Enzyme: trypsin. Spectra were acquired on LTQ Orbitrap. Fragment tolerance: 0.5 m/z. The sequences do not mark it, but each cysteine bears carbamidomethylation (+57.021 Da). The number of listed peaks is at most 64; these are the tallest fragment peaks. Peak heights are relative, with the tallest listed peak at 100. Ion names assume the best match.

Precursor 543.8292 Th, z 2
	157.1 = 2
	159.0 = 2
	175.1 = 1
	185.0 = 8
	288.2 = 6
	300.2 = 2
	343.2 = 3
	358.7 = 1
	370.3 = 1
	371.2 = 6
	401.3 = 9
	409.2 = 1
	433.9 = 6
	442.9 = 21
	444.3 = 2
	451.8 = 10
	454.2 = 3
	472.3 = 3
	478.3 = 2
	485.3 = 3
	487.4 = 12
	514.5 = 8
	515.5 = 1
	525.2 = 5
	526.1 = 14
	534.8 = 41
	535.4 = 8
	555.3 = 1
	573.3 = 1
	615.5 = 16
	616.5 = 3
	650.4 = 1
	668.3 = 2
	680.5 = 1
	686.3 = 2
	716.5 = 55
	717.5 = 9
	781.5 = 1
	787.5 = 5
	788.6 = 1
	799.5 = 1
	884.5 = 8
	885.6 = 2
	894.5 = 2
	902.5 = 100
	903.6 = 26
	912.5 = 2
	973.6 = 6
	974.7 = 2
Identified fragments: y_8 at 902.5 | y_6 at 716.5 | prec-H2O^2 at 534.8 | y_8 M+1 at 903.6 | y_8-H2O^2 at 442.9 | y_5 at 615.5 | y_9^2 at 487.4 | y_8^2 at 451.8 | y_6 M+1 at 717.5 | y_3 at 401.3 | y_4 at 514.5 | y_8-H2O at 884.5 | b_4 at 371.2 | y_2 at 288.2 | y_9 at 973.6 | y_7 at 787.5 | a_4 at 343.2 | y_5 M+1 at 616.5 | b_5-H2O at 454.2 | b_5 at 472.3 | b_7 at 686.3 | y_9-H2O^2 at 478.3 | y_9 M+1 at 974.7 | b_3 at 300.2 | y_1 at 175.1 | b_6 at 573.3 | y_4 M+1 at 515.5 | b_6-H2O at 555.3 | b_8 at 799.5 | b_8-H2O at 781.5 | y_7 M+1 at 788.6
Ranking:
  LAN(+0.98)ATTLLLR [99%]
Elemental formula: C48H87N13O15 | Monoisotopic mass: 1085.6445 Da | Mass error: -0.6 ppm | Explained intensity: 85% | Cleavages seen: 9 of 9 | Protein's organism: Schizosaccharomyces pombe | Stretches of unproven order: none